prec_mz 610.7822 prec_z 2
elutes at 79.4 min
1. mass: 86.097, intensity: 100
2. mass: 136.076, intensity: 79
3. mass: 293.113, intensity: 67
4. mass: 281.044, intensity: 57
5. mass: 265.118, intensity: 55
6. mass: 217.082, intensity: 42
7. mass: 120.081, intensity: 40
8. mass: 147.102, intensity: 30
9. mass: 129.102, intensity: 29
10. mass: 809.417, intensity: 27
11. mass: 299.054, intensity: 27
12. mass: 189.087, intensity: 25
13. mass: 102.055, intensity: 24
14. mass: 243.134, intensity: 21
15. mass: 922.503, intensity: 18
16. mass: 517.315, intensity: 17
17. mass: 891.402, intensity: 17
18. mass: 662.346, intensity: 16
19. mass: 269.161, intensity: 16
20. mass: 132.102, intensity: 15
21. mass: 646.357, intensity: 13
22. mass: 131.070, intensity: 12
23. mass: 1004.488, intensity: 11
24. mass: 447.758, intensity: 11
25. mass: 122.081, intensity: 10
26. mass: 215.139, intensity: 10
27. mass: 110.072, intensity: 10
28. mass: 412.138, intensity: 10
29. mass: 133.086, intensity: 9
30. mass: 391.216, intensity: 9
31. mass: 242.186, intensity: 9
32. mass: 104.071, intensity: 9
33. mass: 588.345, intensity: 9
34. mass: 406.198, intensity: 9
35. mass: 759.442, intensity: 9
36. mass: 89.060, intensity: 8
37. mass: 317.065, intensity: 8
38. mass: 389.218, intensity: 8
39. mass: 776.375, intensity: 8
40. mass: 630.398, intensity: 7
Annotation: 132.102 is y1 | 269.161 is y2 | 776.375 is y6 | 891.402 is y7 | 1004.488 is y8 | 217.082 is b2 | 189.087 is a2 | 86.097 is imm. L/I | 102.055 is imm. E | 110.072 is imm. H | 120.081 is imm. F
Interpretation: SELDNM(ox)FVHL (almost certain, 99%)
Modifications: oxidation on M6
Bonds covered: 5 of 9
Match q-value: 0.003
Precursor neutral mass: 1219.550 Da
Order not fixed by the main ion series: S1-E2, N5-V8

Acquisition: Organism: Homo sapiens. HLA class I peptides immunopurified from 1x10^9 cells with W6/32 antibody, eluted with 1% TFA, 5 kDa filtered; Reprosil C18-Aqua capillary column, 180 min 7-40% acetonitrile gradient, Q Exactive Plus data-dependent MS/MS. Recorded for this sample: strain: HMy2.C1R transfected with HLA-B*40:02; material: B lymphoblastoid cells; extract: HLA class I-bound peptides (W6/32 immunoaffinity, acid elution). No enzymatic digestion preceded the measurement of these peptides. The fragmentation method was HCD.